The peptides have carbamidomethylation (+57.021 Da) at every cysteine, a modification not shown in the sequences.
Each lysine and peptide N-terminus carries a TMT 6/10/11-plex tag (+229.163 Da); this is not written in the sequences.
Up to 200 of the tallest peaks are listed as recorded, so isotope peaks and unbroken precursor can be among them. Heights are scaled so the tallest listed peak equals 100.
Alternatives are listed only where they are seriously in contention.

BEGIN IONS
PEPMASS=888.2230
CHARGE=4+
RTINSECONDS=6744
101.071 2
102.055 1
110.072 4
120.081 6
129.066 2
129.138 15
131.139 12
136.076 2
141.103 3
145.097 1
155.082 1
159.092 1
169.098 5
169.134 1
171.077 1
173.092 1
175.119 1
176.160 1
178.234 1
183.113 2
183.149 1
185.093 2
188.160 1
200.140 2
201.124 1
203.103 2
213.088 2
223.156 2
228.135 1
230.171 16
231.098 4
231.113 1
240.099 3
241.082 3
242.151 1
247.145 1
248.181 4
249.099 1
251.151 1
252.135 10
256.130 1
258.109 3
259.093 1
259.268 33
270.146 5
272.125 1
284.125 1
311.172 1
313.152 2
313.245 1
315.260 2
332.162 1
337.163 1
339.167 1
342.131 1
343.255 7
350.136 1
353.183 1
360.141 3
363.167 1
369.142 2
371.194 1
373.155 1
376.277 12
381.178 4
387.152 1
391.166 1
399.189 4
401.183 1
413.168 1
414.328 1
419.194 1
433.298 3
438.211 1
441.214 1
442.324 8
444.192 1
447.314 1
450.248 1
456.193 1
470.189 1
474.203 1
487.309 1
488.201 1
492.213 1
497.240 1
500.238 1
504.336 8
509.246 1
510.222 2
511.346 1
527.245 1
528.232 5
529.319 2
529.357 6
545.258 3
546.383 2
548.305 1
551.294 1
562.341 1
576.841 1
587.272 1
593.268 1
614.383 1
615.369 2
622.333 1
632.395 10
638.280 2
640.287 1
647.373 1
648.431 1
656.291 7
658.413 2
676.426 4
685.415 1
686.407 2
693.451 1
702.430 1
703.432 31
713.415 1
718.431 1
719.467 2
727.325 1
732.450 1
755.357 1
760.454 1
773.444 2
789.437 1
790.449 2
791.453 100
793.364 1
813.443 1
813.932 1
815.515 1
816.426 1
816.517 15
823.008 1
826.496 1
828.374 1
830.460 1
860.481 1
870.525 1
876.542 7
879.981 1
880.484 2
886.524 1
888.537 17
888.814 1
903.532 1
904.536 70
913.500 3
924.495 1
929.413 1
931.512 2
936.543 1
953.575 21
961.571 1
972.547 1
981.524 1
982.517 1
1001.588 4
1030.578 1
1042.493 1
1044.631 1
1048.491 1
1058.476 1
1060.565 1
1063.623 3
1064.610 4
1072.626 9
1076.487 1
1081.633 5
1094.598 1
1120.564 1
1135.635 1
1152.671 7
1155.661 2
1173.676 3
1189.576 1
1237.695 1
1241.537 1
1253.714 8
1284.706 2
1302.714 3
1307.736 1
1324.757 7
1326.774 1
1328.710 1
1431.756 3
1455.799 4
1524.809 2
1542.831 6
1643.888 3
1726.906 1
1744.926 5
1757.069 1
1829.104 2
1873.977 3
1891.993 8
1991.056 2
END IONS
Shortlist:
#1 LVSFDIPATEEQVFTTSMATAQHIAQQK (confident)
Mods: only the fixed ones
Formula: C152[13C]8H255N37[15N]2O49S
Calculated mass: 3548.8591 Da
Bond coverage: 27 of 27
From protein: 5'-nucleotidase YutF (yutF, O32125)
Protein's organism: Bacillus subtilis
Peak identities: 791.45 b5, 904.54 b6, 703.43 y4, 953.58 y6, 230.17 tag ion, 129.14 tag reporter, 816.52 y5, 131.14 tag reporter, 376.28 y1, 252.14 internal PAT-H2O, 632.40 y3, 1072.63 b8, 504.34 y2, 1253.71 y9, 442.32 b2, 1891.99 y15, 1324.76 y10, 343.26 b1, 1152.67 y8, 876.54 a6, 656.29 internal PATEEQ, 120.08 F immonium, 1542.83 y12, 529.36 b3, 1744.93 y14, 1081.63 y7, 169.10 internal PA, 270.15 internal PAT, 528.23 internal PATEE, 399.19 internal PATE, 676.43 b4, 1455.80 y11, 1064.61 y7-NH3, 231.10 internal TE, 1001.59 b7, 110.07 H immonium, 1643.89 y13, 240.10 internal EQ-H2O, 1873.98 y15-H2O, 258.11 internal EQ, 360.14 internal TEE, 141.10 internal PA-CO, 241.08 internal EE-H2O, 1431.76 b11, 1173.68 b9, 1302.71 b10, 315.26 a1, 615.37 y3-NH3, 773.44 b5-H2O, 686.41 y4-NH3, 369.14 internal EEQ-H2O, 203.10 internal TT, 1991.06 y16, 185.09 internal TT-H2O, 213.09 internal TE-H2O, 200.14 internal QV-CO, 101.07 Q immonium, 1284.71 b10-H2O, 1524.81 y12-H2O, 658.41 b4-H2O, 223.16 internal HI-CO, 1155.66 b9-H2O, 173.09 internal AT, 487.31 y2-NH3, 251.15 internal HI, 387.15 internal EEQ, 228.14 internal QV, 936.54 y6-NH3, 337.16 internal AQH, 450.25 internal AQHI, 488.20 internal TEEQ, 438.21 internal TAQH, 1726.91 y14-H2O, 259.09 internal EE, 342.13 internal TEE-H2O, 648.43 a4, 1044.63 a8, 102.06 E immonium, 511.35 b3-H2O, 350.14 internal SFD, 414.33 a2, 614.38 y3-H2O, 247.15 internal VF, 813.93 y13-NH3++, 391.17 internal TSMA, 145.10 internal AT-CO, 155.08 internal AT-H2O, 576.84 y8++, 886.52 b6-H2O, 1307.74 y10-NH3, 813.44 y13-H2O++

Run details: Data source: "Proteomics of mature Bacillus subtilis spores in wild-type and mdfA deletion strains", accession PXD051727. Sample from Bacillus subtilis PY79. Conditions of this sample: strain: PY79; material: mature spores; extract: high pH reversed-phase peptide fraction; fraction: 6. Proteins were digested with trypsin. Instrument = Orbitrap Fusion.